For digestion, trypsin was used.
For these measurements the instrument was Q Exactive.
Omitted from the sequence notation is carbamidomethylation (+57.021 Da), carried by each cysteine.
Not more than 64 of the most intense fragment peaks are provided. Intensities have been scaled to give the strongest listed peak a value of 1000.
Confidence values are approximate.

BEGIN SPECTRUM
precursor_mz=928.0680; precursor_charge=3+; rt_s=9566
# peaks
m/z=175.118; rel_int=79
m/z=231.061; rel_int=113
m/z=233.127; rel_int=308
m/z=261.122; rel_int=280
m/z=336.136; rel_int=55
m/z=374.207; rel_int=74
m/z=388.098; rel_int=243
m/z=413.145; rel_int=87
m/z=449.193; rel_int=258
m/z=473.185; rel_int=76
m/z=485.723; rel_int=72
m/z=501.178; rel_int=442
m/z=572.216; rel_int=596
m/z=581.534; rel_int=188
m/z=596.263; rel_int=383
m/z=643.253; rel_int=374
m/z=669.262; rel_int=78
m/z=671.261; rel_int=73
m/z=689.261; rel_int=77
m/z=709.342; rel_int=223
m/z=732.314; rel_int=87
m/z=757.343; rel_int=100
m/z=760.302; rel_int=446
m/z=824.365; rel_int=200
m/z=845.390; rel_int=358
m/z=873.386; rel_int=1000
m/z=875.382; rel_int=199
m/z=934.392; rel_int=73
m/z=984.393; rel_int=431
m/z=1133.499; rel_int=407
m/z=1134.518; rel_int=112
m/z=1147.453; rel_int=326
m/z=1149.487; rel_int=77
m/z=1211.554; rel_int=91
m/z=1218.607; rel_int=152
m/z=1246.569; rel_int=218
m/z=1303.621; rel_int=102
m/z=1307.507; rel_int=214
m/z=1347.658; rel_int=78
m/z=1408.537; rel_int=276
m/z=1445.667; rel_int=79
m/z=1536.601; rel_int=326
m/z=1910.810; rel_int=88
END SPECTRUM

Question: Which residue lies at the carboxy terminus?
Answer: Residue: arginine (R).

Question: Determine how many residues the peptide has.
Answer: The peptide is 23 residues long.

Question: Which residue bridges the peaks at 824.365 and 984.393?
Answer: The spacing comes out at 160.028. That corresponds to cysteine (C) with carbamidomethylation, residue mass 160.031.

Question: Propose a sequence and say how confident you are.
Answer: GRADECALPYLGATCYCDLFCNR 99%

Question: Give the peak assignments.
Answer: {"b8": 873.386, "b7": 760.302, "y7": 984.393, "b10": 1133.499, "y4": 596.263, "a8": 845.390, "y12": 1536.601, "y8": 1147.453, "PY-CO internal": 233.127, "PY internal": 261.122, "y10": 1408.537, "y3": 449.193, "y5": 709.342, "b11": 1246.569, "y9": 1307.507, "y6": 824.365, "b12": 1303.621, "y1": 175.118, "b6": 689.261, "LPY internal": 374.207, "b6-H2O": 671.261, "b9 2+": 485.723, "b6-H2O 2+": 336.136}

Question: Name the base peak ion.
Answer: m/z 873.386 is b8: the first 8 residues (GRADECAL), charge 1+.

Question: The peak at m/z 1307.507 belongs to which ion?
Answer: That's y9 at m/z 1307.507, in other words the last 9 residues (CYCDLFCNR), charge 1+.

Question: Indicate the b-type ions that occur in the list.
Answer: b6, b7, b8, b9, b10, b11 and b12.

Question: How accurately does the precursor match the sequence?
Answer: Computed m/z 928.0662, giving +1.9 ppm error.